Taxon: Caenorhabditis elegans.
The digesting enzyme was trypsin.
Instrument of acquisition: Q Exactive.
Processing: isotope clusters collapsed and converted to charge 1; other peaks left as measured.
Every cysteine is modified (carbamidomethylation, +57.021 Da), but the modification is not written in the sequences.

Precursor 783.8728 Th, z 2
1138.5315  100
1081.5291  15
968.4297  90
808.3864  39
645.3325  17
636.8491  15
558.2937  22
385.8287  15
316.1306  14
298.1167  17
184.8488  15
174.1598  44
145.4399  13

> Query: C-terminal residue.
R, that is, arginine.

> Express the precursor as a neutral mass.
Neutral mass = 2 × (m/z − 1.00728) = 1565.731 Da.

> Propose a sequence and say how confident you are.
* EWIGLCYSPTGQR, 0.99

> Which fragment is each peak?
y10: 1138.53
y8: 968.43
y7: 808.39
y5: 558.29
b2-H2O: 298.12
y6: 645.33
y9: 1081.53
b2: 316.13

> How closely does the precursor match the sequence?
The computed m/z is 783.8721; the error is therefore +0.9 ppm.

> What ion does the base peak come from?
For m/z 1138.5315, the assignment is y10: the last 10 residues (GLCYSPTGQR), charge 1+.

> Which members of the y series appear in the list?
y5, y6, y7, y8, y9 and y10.